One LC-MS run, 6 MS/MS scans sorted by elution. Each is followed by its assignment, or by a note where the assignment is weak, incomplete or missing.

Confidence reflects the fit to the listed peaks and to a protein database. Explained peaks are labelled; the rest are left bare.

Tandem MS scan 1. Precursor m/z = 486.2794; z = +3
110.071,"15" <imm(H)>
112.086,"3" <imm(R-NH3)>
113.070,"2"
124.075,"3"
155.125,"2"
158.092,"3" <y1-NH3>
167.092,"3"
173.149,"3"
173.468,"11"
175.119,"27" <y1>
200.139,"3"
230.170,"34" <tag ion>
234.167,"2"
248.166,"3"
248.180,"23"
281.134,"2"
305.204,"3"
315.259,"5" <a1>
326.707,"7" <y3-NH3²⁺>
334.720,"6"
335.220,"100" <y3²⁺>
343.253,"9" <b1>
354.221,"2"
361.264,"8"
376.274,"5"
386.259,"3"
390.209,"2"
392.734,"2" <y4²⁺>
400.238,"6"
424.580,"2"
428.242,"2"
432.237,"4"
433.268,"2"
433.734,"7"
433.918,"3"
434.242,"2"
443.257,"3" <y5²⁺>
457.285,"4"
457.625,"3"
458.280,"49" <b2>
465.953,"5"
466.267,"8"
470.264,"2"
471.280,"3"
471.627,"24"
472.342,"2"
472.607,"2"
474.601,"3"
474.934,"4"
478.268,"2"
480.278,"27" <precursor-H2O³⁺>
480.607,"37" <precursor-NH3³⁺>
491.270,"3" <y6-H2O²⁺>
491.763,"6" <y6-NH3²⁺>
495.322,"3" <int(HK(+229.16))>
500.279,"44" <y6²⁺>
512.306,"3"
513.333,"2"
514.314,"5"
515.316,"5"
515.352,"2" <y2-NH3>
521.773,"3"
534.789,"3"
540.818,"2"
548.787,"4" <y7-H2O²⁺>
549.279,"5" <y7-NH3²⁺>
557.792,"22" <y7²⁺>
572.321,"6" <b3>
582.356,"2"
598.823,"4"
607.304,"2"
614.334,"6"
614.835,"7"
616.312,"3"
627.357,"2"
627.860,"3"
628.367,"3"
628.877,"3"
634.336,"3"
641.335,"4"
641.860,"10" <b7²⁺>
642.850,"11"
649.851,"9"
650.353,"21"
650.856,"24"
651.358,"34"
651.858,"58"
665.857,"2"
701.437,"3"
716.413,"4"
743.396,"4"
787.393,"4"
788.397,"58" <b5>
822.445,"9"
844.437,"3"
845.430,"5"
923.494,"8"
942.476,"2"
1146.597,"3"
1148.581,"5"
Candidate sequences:
- (+229.16)-LN(+0.98)NTDHK(+229.16)R [very high]
Chemical formula: C56[13C]8H107N17[15N]2O19
Error: -2.5 ppm
Matched intensity: 52%
Organism: Chaetomium thermophilum

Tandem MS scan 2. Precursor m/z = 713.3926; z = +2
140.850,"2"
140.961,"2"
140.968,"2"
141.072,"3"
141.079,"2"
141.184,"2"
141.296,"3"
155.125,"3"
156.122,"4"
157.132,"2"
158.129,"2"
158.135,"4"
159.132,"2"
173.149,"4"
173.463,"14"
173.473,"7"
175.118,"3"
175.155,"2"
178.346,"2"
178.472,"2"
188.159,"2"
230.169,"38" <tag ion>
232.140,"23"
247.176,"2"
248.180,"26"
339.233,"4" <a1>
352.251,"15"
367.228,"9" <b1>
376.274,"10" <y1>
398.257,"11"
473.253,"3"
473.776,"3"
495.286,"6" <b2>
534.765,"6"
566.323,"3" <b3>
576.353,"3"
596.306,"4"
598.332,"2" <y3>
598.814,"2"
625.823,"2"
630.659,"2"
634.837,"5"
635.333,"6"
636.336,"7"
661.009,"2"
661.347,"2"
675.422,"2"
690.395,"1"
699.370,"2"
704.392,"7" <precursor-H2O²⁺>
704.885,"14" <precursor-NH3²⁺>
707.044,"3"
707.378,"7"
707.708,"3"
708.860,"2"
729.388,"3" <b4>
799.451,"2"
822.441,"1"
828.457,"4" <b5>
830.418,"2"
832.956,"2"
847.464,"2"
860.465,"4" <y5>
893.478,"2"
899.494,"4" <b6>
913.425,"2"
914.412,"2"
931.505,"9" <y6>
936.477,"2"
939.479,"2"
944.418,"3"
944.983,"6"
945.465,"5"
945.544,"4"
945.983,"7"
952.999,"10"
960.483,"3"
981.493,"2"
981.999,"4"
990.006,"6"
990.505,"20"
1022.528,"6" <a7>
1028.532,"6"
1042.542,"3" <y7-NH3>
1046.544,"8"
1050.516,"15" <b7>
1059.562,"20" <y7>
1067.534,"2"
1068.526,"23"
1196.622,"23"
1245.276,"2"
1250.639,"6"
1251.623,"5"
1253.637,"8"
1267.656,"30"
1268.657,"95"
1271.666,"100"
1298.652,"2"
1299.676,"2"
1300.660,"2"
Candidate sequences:
- (+229.16)-HQAYVAEK(+229.16) with a sodium ion in place of a proton (+21.982 Da); the site is not settled [moderate]

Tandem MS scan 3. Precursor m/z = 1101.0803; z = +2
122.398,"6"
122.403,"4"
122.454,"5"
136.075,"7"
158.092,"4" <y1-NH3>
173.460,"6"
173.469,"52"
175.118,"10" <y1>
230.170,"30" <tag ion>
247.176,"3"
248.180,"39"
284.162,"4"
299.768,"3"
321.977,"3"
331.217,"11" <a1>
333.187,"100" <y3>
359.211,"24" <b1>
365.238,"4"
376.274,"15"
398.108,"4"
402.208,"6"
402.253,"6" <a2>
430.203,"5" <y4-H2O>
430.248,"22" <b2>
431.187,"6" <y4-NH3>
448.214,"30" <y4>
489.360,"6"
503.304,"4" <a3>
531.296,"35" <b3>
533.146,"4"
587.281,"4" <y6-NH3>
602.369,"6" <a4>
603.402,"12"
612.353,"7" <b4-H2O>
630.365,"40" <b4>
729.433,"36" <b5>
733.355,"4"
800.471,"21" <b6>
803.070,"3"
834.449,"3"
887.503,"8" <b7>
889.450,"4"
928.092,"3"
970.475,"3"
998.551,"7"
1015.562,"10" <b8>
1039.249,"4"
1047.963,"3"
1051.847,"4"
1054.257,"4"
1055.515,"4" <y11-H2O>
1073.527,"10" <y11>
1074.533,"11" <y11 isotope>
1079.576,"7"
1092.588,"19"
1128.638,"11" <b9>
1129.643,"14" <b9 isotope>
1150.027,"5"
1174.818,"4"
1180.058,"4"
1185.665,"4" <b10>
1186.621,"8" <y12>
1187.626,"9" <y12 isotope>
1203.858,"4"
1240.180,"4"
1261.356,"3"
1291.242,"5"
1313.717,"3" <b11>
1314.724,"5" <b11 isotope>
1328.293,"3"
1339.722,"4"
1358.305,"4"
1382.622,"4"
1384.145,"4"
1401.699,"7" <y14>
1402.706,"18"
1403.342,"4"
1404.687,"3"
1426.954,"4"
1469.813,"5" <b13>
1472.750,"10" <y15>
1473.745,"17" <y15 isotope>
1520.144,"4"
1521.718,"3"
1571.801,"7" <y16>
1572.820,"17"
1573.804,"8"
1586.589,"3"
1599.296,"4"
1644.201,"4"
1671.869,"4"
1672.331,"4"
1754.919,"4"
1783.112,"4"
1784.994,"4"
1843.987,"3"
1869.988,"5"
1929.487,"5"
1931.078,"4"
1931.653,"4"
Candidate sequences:
- (+229.16)-EATVVASQLGQGVQGVN(+0.98)GTR [high]
Chemical formula: C89[13C]4H158N27[15N]O33
Error: -8.6 ppm
Matched intensity: 57%
Organism: Chaetomium thermophilum

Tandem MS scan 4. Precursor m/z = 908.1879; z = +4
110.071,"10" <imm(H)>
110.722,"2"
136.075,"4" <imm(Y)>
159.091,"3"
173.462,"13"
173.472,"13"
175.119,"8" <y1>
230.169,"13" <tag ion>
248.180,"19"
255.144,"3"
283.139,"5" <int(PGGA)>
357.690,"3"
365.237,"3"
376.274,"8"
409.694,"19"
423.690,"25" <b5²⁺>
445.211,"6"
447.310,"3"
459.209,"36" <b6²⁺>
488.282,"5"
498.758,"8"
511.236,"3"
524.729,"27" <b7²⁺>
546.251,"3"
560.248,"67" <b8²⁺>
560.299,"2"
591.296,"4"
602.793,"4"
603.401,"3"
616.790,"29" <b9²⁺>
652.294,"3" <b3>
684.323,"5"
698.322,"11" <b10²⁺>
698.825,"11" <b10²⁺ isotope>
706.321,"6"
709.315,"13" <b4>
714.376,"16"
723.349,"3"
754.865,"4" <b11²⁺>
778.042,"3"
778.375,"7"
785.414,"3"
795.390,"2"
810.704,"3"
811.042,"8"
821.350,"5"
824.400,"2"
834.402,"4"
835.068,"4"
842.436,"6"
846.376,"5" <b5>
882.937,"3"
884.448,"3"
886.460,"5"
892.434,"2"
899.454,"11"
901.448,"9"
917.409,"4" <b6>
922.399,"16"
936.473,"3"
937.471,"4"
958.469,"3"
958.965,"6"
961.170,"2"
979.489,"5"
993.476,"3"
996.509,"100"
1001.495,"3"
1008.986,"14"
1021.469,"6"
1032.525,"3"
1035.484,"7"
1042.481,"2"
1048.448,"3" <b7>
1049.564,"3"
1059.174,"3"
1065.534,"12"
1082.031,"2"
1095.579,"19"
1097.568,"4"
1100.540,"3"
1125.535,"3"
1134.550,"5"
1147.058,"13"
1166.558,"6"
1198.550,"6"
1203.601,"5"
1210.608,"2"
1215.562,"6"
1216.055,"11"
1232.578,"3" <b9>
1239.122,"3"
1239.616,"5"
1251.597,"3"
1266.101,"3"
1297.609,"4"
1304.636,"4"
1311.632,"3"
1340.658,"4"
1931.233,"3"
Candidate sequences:
- (+229.16)-DFC(+57.02)GHAMALYLTDDYM(+15.99)DVPGGAPEAIERLR via the M+1 peak [high]
Chemical formula: C155[13C]4H243N40[15N]O50S3
Matched intensity: 34%
Organism: Chaetomium thermophilum

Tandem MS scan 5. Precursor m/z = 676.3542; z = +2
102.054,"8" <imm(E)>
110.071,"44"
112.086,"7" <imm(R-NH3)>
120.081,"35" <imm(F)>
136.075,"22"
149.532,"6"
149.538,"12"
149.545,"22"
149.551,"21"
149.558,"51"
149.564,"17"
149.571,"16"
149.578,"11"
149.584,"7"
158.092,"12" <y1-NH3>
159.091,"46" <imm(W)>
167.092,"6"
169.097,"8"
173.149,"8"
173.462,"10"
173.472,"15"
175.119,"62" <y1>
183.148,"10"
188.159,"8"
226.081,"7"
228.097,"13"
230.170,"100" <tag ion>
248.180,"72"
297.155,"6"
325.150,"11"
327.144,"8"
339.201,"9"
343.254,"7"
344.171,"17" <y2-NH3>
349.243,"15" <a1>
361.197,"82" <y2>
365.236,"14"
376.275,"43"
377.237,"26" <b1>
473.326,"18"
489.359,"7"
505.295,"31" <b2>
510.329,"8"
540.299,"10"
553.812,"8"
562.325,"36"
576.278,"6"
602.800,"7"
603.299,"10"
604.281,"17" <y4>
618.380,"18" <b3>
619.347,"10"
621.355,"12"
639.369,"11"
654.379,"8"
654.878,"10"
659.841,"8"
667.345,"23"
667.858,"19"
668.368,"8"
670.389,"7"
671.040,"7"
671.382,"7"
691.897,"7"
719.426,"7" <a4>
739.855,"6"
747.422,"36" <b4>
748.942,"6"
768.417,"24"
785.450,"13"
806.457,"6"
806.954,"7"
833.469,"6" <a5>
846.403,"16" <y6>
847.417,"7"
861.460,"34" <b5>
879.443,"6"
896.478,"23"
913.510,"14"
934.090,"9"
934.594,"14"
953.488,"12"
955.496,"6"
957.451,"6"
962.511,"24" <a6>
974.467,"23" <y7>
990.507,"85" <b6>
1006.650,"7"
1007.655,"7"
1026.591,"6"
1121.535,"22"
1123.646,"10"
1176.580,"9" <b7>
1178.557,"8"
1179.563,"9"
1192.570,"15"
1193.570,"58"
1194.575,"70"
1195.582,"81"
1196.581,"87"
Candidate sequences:
- (+229.16)-FQLENEWR via the M+1 peak [very high]
Chemical formula: C59[13C]4H92N15[15N]O17
Matched intensity: 36%
Organism: Chaetomium thermophilum

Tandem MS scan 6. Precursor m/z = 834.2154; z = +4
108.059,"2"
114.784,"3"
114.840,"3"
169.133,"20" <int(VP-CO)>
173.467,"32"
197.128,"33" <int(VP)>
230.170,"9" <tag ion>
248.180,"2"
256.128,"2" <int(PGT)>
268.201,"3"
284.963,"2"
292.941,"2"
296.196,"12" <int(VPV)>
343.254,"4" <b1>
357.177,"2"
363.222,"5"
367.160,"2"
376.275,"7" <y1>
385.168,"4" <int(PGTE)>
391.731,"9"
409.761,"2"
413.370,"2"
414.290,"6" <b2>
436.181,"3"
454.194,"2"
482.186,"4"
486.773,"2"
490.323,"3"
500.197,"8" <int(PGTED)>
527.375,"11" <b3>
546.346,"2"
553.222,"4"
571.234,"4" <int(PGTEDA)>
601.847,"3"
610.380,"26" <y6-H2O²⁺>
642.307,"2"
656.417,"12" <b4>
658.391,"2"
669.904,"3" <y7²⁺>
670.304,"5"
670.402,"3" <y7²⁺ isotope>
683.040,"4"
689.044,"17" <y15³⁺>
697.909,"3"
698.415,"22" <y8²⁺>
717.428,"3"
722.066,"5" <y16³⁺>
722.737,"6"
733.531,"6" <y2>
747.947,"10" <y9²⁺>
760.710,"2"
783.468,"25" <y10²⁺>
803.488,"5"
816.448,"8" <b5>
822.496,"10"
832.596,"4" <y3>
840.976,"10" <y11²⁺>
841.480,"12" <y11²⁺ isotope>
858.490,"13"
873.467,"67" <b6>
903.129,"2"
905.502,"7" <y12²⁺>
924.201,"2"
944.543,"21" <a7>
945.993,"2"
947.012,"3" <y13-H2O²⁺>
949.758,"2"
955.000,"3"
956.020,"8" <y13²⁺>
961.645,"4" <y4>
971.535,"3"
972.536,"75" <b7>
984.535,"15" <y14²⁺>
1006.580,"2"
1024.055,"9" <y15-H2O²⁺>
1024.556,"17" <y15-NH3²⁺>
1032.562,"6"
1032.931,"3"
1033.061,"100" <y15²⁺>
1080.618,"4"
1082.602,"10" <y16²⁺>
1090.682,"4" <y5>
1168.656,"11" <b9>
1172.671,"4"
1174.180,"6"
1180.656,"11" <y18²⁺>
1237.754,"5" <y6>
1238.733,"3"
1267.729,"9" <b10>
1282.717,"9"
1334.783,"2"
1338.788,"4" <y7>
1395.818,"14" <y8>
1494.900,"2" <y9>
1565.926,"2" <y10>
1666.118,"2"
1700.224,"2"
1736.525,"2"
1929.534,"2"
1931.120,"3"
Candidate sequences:
- (+229.16)-LAIEC(+57.02)GVPVVPGTEDAVGTFEEVK(+229.16)K(+229.16) via the M+2 peak [very high]
Chemical formula: C141[13C]12H250N31[15N]3O45S
Matched intensity: 76%
Organism: Chaetomium thermophilum

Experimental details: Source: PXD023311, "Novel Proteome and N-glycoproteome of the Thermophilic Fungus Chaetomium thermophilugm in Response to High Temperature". The sample was sourced from Thermochaetoides thermophila. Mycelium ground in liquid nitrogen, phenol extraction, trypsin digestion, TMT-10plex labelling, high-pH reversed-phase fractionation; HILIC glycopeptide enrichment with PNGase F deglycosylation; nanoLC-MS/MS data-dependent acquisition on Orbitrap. Sample details: strain: CGMCC 3.17990; material: mycelium; medium: CCM medium; time: 3 days growth; temperature: 30, 50 and 55 °C mixed in one TMT set; fraction: 18. Protease for the digest: trypsin. Setup: Q Exactive Plus, HCD.